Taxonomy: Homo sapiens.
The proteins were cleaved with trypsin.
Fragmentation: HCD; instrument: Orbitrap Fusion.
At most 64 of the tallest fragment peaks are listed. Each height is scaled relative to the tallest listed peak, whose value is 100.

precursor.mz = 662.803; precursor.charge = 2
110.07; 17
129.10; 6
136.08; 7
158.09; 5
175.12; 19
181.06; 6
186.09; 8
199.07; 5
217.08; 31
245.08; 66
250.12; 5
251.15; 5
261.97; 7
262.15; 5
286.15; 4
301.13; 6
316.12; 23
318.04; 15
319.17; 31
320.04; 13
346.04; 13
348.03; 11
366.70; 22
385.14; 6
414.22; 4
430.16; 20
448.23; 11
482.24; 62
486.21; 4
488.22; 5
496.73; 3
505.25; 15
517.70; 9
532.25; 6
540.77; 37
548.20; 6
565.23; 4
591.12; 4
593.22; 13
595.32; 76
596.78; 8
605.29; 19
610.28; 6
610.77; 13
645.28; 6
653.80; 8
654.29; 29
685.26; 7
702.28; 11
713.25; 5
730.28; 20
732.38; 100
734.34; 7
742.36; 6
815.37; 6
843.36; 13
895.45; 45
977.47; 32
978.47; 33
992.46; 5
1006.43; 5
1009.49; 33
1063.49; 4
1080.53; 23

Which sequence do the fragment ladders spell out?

The precursor ion (m/z 662.803, charge 2+) has a neutral mass of 1323.591 Da.

We read the y series from the C-terminus, starting from water plus a proton (19.018):
y1 175.12: +156.10 = R
y2 262.15: +87.03 = S
y3 319.17: +57.02 = G
y4 482.24: +163.07 = Y
y5 595.32: +113.08 = L/I
y6 732.38: +137.06 = H
y7 895.45: +163.07 = Y
y8 1009.49: +114.04 = N
y9 1080.53: +71.04 = A
Last y -> MH+ (whole peptide): 244.07 = tentatively D + E, or M(+15.99) + P, order unknown

The b-ion series, read from the N-terminus, with a start of 1.007 (one proton):
b2 245.08: +244.07 = tentatively D + E, or M(+15.99) + P, order unknown
b3 316.12: +71.04 = A
b4 430.16: +114.04 = N
b5 593.22: +163.06 = Y
b6 730.28: +137.06 = H
b7 843.36: +113.08 = L/I
b8 1006.43: +163.07 = Y
Last b -> MH+ - H2O (whole peptide): 300.16 = unidentified residues

Combined: <gap 244.07>ANYHLYGSR. These steps give only the mass of each gap. Mass does not tell L from I, so L stands for either.

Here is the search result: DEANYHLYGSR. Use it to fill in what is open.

244.07 Da is DE, whose residues add up to 244.070.
The peptide's calculated mass is 1323.584 Da.

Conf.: 0.99
Assigned peaks:
ion	m/z
imm(H)	110.07
imm(Y)	136.08
y1-NH3+	158.09
y1+	175.12
int. AN	186.09
a2+	217.08
b2+	245.08
int. HL	251.15
y2+	262.15
int. YH	301.13
b3+	316.12
y3+	319.17
y6++	366.70
int. YHL	414.22
b4+	430.16
y7++	448.23
y4+	482.24
int. ANYH	486.21
y8-NH3++	496.73
y8++	505.25
y9-NH3++	532.25
y9++	540.77
a5+	565.23
b5+	593.22
y5+	595.32
y10++	605.29
precursor-H2O++	653.80
precursor-NH3++	654.29
a6+	702.28
b6-NH3+	713.25
b6+	730.28
y6+	732.38
a7+	815.37
b7+	843.36
y7+	895.45
y8-NH3+	992.46
b8+	1006.43
y8+	1009.49
y9-NH3+	1063.49
y9+	1080.53